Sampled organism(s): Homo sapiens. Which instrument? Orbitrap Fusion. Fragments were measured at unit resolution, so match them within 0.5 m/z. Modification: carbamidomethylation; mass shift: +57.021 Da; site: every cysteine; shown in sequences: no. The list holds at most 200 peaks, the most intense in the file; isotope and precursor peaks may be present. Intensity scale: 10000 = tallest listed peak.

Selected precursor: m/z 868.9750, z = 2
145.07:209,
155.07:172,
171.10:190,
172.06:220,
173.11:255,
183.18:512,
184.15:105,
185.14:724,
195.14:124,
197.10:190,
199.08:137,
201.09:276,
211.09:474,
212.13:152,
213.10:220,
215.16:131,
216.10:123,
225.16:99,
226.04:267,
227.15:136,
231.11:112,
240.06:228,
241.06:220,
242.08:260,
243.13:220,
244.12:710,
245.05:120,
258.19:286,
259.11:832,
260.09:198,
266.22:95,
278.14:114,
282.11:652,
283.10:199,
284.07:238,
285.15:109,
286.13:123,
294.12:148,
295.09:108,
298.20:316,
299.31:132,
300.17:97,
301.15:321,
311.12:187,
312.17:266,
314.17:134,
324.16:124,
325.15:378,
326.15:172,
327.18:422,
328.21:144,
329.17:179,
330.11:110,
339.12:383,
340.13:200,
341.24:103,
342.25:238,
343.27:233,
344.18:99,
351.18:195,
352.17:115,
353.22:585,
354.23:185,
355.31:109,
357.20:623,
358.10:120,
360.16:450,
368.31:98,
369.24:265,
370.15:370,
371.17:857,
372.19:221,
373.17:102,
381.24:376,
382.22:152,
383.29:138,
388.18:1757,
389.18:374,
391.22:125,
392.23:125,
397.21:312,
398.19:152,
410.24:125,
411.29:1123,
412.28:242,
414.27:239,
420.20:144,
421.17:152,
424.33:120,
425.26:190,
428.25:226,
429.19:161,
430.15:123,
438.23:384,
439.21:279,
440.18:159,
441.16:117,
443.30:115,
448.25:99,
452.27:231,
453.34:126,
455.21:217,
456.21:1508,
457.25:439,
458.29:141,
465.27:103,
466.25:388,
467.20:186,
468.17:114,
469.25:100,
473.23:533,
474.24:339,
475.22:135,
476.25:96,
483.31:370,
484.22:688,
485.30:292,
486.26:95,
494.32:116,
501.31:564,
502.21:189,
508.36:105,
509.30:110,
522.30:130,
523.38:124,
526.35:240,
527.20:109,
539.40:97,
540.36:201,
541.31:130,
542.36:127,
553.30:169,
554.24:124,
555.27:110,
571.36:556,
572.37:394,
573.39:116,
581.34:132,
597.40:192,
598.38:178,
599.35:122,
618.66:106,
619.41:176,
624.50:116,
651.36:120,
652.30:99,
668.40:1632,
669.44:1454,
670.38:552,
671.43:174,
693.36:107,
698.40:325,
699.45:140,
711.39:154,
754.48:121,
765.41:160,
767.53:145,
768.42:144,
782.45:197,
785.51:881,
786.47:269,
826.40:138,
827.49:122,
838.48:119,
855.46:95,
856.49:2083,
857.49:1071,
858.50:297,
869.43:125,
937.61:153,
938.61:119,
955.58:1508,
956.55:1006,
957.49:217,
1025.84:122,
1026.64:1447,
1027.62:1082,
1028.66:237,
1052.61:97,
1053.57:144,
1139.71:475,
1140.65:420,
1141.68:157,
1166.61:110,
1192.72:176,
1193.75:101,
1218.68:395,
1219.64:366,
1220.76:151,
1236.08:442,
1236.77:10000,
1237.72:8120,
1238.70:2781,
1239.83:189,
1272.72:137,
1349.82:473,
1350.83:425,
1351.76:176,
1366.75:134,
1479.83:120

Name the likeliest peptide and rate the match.
SGNELPLAVASTADLIR[Label:13C(6)15N(4)]
ID confidence: almost certain
Alternative assignments: n/a

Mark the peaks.
b2+	145.07
y1+	185.14
b3-NH3+	242.08
b3+	259.11
y2+	298.20
a4+	360.16
b4-H2O+	370.15
b4-NH3+	371.17
b4-NH3+ isotope	372.19
b4+	388.18
b4+ isotope	389.18
y3+	411.29
y3+ isotope	412.28
a5+	473.23
b5-H2O+	483.31
b5-NH3+	484.22
b5-NH3+ isotope	485.30
b5+	501.31
b5+ isotope	502.21
y4+	526.35
y4+ isotope	527.20
y6+	698.40
y6+ isotope	699.45
y7+	785.51
y7+ isotope	786.47
y8+	856.49
y8+ isotope	857.49
y9+	955.58
y9+ isotope	956.55
y10+	1026.64
y10+ isotope	1027.62
y11+	1139.71
b12+	1140.65
b12+ isotope	1141.68
y12-H2O+	1218.68
y12+	1236.77
y12+ isotope	1237.72
y13+	1349.82
y13+ isotope	1350.83

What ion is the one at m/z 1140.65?
The ion b12+ gives the peak at m/z 1140.65; it corresponds to the first 12 residues (SGNELPLAVAST), charge 1+.

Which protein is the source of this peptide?
Ribosomal biogenesis protein LAS1L (LAS1L, Q9Y4W2), residues 80 to 96.